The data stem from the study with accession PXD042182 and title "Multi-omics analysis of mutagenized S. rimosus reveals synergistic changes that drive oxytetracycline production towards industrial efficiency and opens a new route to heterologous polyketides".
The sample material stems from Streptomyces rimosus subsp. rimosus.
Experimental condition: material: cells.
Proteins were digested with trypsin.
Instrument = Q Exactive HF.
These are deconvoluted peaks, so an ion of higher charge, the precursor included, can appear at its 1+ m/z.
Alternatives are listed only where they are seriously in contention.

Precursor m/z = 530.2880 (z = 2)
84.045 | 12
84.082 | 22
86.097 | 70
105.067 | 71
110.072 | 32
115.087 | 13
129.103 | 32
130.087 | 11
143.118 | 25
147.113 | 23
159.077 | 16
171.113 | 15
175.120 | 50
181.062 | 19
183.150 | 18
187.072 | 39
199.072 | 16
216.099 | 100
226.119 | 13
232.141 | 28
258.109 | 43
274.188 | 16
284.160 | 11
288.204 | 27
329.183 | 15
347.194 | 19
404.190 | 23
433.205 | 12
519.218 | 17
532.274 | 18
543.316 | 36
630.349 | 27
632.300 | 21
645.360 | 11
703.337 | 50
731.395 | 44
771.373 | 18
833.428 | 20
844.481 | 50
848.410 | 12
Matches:
1) SQLTSPVAEK | near certain
Chemical formula: C45H78N12O17
Monoisotopic mass: 1058.5608 Da
Precursor error: +0.6 ppm
Intensity explained: 44%
Bond coverage: 6 of 9
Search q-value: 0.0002
Peaks accounted for:
immonium E-H2O: 84.045
immonium K-NH3: 84.082
immonium L/I: 86.097
y1-H2O+: 129.103
y1-NH3+: 130.087
y1+: 147.113
b2-NH3+: 199.072
b2+: 216.099
internal-SPV: 284.160
b3+: 329.183
y3+: 347.194
y5+: 543.316
y6+: 630.349
y7+: 731.395
y8+: 844.481